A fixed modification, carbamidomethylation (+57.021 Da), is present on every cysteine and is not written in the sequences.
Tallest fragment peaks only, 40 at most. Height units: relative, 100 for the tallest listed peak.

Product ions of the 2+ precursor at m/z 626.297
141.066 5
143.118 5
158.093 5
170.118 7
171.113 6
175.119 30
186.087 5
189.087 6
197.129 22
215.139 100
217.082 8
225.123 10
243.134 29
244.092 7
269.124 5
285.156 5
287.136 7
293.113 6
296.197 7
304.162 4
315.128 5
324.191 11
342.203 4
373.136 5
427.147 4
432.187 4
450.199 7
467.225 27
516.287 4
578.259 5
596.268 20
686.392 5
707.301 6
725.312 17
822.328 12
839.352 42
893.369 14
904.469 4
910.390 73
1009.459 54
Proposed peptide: EIVANEEYER
Confidence: 99%
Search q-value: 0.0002; Termini: one end was not made by the enzyme
Peak annotations: 143.118 -> VA-CO internal, 158.093 -> y1-NH3, 171.113 -> VA internal, 175.119 -> y1, 186.087 -> AN internal, 215.139 -> a2, 225.123 -> b2-H2O, 243.134 -> b2, 244.092 -> NE internal, 285.156 -> VAN internal, 287.136 -> y2-NH3, 293.113 -> EY internal, 304.162 -> y2, 315.128 -> ANE internal, 324.191 -> b3-H2O, 342.203 -> b3, 373.136 -> NEE internal, 450.199 -> y3-NH3, 467.225 -> y3, 578.259 -> y4-H2O, 596.268 -> y4, 707.301 -> y5-H2O, 725.312 -> y5, 822.328 -> y6-NH3, 839.352 -> y6, 893.369 -> y7-NH3, 910.390 -> y7, 1009.459 -> y8

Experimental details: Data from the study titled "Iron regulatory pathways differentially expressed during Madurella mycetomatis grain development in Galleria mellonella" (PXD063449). Source species: Madurella mycetomatis. The sample: strain: MM55; material: mycelia; treatment: iron limitation; time: 7 days; medium: iron-deplete yeast nitrogen base with glucose and glutamine, pH 6.5; extract: SDS lysate, FASP tryptic digest. Proteins were proteolysed with trypsin. Fragmentation: HCD; instrument: Q Exactive.